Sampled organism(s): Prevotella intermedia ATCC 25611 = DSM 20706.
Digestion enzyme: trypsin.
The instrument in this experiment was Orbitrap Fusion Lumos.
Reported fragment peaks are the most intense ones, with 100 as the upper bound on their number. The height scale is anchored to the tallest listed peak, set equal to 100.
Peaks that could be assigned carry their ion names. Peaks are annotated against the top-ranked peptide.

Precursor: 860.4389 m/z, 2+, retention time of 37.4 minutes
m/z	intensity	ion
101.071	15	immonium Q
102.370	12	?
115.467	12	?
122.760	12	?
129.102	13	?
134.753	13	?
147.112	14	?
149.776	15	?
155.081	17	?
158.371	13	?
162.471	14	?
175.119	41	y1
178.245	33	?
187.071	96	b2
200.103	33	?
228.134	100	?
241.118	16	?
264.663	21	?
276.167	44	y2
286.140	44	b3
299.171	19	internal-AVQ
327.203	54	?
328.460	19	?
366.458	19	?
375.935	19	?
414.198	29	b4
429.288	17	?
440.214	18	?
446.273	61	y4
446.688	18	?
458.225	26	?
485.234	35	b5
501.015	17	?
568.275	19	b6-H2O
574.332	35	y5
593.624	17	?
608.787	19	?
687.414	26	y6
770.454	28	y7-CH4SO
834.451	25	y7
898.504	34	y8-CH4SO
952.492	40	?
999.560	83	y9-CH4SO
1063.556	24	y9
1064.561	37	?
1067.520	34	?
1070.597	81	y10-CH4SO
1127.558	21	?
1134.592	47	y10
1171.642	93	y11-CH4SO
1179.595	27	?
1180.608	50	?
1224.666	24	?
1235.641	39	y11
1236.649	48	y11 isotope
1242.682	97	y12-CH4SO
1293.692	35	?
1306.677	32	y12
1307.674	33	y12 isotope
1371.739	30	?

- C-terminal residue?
  Residue: arginine (R).

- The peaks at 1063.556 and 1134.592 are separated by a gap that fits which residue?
  That is a gap of 71.036, so it matches alanine (A) (residue mass 71.037).

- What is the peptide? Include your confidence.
  DAVQATATQM[Oxidation]LQGITR, 0.99